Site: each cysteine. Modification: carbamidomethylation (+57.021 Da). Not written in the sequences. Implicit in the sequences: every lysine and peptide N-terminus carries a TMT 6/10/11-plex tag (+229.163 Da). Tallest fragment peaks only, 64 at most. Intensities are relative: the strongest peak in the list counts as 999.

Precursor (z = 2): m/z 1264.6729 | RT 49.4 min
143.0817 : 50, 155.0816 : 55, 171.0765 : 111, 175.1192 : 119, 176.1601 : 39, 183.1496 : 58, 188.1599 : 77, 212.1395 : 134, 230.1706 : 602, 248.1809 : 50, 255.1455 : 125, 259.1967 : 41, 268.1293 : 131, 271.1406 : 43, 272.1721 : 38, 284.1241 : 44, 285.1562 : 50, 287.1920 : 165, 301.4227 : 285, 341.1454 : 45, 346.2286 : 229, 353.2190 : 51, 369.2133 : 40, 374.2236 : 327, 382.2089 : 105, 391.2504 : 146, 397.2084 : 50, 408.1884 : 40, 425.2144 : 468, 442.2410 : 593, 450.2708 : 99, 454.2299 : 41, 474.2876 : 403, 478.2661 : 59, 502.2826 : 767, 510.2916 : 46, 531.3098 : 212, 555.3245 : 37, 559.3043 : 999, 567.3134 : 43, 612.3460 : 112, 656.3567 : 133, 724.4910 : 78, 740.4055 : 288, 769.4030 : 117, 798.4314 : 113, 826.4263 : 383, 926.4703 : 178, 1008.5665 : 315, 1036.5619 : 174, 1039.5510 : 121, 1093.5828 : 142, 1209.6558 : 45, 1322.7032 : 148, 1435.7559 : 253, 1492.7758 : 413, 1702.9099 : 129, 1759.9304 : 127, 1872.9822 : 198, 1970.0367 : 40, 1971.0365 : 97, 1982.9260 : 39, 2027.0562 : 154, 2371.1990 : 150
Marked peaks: 175.1192: y1 | 272.1721: y2 | 442.2410: y4 | 555.3245: y5 | 612.3460: y6 | 740.4055: y7 | 926.4703: y9 | 1039.5510: y10 | 1209.6558: y12 | 1322.7032: y13 | 1435.7559: y14 | 1492.7758: y15 | 1702.9099: y17 | 1759.9304: y18 | 1872.9822: y19 | 1970.0367: y20 | 2027.0562: y21 | 287.1920: b1 | 374.2236: b2 | 502.2826: b3 | 559.3043: b4 | 656.3567: b5 | 769.4030: b6 | 826.4263: b7 | 1036.5619: b9 | 1093.5828: b10 | 255.1455: y2-NH3 | 425.2144: y4-NH3 | 259.1967: a1 | 346.2286: a2 | 474.2876: a3 | 531.3098: a4 | 798.4314: a7 | 1008.5665: a9 | 143.0817: int. P(ox)G-CO | 155.0816: int. GP | 171.0765: int. P(ox)G | 268.1293: int. GPP(ox) | 284.1241: int. GP(ox)P(ox) | 341.1454: int. GP(ox)P(ox)G | 397.2084: int. IGP(ox)P(ox) | 478.2661: int. PP(ox)GPI | 510.2916: int. P(ox)P(ox)GLI | 567.3134: int. P(ox)P(ox)GLIG | 230.1706: intact tag
Assignment: GSQGPP(ox)GPIGP(ox)P(ox)GLIGEQGIP(ox)GPR (confidence 75%); alternatively other (confidence 25%)

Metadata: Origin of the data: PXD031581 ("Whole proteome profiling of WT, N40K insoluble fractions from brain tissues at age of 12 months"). The sample analysed here came from Mus musculus. Hippocampus extracted with RIPA; insoluble pellet in 8 M urea/2% SDS, in-gel digestion, TMT labeling, basic pH RP-HPLC into 80 fractions, 2.5 h C18 nanoLC gradient, Q Exactive HF data-dependent MS/MS. The sample: run type: fraction series; material: hippocampus; time: 12 months of age; extract: RIPA-insoluble fraction (8 M urea, 2% SDS); tmt mix: wild type and N40K transgenic; fraction: 36. The protease here was trypsin. Instrument and fragmentation method: Q Exactive HF, HCD.